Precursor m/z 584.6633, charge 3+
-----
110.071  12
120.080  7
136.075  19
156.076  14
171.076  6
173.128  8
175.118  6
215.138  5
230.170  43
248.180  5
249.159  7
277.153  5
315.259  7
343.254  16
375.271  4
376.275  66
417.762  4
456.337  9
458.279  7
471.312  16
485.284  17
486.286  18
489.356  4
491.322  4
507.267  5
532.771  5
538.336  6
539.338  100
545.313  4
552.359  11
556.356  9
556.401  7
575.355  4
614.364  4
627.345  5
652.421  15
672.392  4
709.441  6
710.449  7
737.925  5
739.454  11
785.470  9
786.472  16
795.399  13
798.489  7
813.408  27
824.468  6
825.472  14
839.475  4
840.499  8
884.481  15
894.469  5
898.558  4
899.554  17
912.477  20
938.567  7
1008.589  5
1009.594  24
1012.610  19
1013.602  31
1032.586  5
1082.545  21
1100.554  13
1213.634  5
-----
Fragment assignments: y1 +K[TMT6plex] 376.275, y2 +Y 539.338, y3 +L 652.421, y4 +S 739.454, y5 +T 840.499, b5 627.345, b7 +EG 813.408, b8 +V 912.477, b9(2+) +T 507.267, b10 +S 1100.554, b11 +L 1213.634, b7-18 795.399, b8-18 894.469, b10-18 1082.545, a2 215.138, a8 884.481, internal-LY-28 249.159, internal-LY 277.153, Imm-Y 136.075, intact tag 230.170
Top hit: ELIRDEGVTSLYK[TMT6plex] (almost certain, 99%)
Modifications: a TMT 6/10/11-plex tag on K13 | Elemental formula: C75[13C]4H131N18[15N]O25 | Mass error: +0.7 ppm | Matched intensity: 50% | Cleavages seen: 7 of 12 | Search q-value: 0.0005 | Protein: Solute carrier family 25 member 20 (SLC25A20, A0ABI8AT07) | Location: 255-267 | Protein's organism: Felis catus | Observed mass: 1750.968 Da | Order not shown by the fragments: E1-D5, E6-G7

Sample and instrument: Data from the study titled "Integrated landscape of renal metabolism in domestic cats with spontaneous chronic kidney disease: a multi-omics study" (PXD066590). Sample from Felis catus. Conditions of this sample: material: kidney cortex. The proteins were cleaved with trypsin. The data come from Orbitrap Fusion Lumos.